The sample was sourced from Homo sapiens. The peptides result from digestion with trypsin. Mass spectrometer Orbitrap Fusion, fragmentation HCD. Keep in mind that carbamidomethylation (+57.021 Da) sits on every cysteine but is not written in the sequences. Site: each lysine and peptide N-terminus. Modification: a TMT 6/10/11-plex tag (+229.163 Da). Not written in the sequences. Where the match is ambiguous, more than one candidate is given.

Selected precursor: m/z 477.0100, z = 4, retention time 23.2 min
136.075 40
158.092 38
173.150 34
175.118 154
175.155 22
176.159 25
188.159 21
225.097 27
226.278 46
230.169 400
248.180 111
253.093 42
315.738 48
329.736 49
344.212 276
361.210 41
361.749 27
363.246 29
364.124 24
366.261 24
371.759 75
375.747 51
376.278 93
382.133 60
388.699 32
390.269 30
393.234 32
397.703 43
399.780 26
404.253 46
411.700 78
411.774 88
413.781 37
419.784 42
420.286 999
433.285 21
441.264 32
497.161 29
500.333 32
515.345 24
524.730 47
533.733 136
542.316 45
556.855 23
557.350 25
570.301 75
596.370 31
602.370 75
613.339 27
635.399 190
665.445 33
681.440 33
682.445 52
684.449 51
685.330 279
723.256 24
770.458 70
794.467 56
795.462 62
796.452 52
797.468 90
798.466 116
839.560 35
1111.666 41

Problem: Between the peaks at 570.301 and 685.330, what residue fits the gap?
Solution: Measured gap 115.029 versus residue mass 115.027: a match to asparagine (N) with deamidation.

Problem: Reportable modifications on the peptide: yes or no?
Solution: Yes, modified as follows: deamidation on N4.

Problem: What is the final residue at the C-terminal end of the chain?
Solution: The residue is arginine (R).

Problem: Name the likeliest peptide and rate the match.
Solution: NPEN(deam)HEDPPLKR, high, 99%

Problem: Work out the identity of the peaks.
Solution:
y5^2: 420.286
tag ion: 230.169
b4: 685.330
b1: 344.212
y1: 175.118
b7^2: 533.733
y5-17^2: 411.774
b5^2: 411.700
y4^2: 371.759
b3: 570.301
int(EN(deam)H): 382.133
b7-18^2: 524.730
y7^2: 542.316
int(N(deam)H): 253.093
y1-17: 158.092
y5: 839.560
b2: 441.264
int(N(deam)HED): 497.161
y4-17^2: 363.246
int(N(deam)H-28): 225.097
int(EN(deam)H-18): 364.124
y2-17: 515.345
int(PEN(deam)HED): 723.256

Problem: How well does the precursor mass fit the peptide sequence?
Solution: Taking 477.0112 as the calculated m/z, the error equals -2.6 ppm.

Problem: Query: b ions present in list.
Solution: b1, b2, b3, b4, b5 and b7.